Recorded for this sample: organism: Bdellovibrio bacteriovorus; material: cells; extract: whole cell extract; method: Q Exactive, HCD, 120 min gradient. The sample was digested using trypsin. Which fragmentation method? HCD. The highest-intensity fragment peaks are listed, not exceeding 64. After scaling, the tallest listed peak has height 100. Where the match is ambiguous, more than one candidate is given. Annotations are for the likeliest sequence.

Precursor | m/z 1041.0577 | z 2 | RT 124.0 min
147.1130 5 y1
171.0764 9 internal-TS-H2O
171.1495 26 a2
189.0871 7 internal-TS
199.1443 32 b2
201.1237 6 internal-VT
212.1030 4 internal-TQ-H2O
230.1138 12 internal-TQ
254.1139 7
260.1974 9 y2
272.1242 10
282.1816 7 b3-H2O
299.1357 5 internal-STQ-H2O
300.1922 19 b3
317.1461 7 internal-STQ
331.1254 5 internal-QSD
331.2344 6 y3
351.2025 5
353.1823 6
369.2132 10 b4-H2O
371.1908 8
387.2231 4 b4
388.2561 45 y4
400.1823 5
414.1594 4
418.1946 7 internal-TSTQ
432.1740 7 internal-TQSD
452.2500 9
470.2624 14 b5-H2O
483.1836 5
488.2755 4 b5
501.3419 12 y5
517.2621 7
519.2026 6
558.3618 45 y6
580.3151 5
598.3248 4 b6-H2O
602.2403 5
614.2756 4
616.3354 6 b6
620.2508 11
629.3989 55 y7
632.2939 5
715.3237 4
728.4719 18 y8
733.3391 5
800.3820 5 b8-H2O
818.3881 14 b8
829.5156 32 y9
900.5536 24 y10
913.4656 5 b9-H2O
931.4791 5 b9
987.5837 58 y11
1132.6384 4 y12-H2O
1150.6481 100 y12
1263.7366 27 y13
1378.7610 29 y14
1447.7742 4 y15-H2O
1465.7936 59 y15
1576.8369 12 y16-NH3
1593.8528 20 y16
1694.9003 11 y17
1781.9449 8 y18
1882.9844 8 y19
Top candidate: VVTSTQSDIYSATVAGIGALK (possible, 50%) or VVTSTQSDLYSATVAGIGALK (possible, 50%)
These differ only by I and L, which have the same mass.
Precursor neutral mass: 2080.101 Da